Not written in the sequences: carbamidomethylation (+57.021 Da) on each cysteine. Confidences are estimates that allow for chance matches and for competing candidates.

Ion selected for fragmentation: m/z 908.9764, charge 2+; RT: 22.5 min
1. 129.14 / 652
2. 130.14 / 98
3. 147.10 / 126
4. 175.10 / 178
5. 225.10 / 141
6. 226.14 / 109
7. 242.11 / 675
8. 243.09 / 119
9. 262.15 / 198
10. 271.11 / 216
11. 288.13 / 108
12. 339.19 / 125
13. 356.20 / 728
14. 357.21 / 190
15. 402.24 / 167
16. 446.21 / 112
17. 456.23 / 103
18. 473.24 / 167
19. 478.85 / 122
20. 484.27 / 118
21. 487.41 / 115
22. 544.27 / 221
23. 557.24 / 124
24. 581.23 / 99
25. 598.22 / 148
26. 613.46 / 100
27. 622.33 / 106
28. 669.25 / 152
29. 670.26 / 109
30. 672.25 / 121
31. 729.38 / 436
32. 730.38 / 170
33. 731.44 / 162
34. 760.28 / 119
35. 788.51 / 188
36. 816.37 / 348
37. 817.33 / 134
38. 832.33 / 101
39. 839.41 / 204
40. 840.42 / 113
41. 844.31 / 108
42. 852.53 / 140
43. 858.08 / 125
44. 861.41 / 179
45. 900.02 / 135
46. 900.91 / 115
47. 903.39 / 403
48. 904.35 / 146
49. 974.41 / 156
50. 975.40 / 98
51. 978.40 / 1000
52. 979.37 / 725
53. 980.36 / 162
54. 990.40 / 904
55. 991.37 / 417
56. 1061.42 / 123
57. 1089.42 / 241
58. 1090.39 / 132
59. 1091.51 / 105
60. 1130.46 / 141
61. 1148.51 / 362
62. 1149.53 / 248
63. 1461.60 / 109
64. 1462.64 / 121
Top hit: LKNPTDGLPSSFNALDK (almost certain, 99%)
Mods: none | Backbone bonds with an ion: 9 of 16 | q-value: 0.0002 | Protein match: RE01730p (Swim, Q7JWQ7) | Residues: 180-196 | Species: Drosophila melanogaster | Measured neutral mass: 1815.938 Da
Fragment assignments: 129.14 is y1-H2O; 147.10 is y1; 225.10 is b2-NH3; 242.11 is b2; 262.15 is y2; 339.19 is b3-NH3; 356.20 is b3; 357.21 is b3+i; 446.21 is y4; 669.25 is b6; 788.51 is y15²⁺; 839.41 is b8; 840.42 is b8+i; 852.53 is y16²⁺; 900.02 is parent-H2O²⁺; 978.40 is y9; 979.37 is y9+i; 1091.51 is y10; 1148.51 is y11; 1149.53 is y11+i; 1461.60 is y14; 1462.64 is y14+i

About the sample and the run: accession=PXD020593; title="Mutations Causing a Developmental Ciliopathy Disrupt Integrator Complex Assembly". Species listed for the study: Drosophila melanogaster and Homo sapiens. Nuclear extracts, anti-FLAG agarose immunoprecipitation, S-Trap digestion with trypsin; nanoLC-MS/MS on C18 PepMap column, Orbitrap Fusion, positive mode top-speed DDA with ion-trap CID MS/MS, label free. Enzyme used for proteolysis: trypsin. Spectra from Orbitrap Fusion. Fragment tolerance: 0.5 m/z.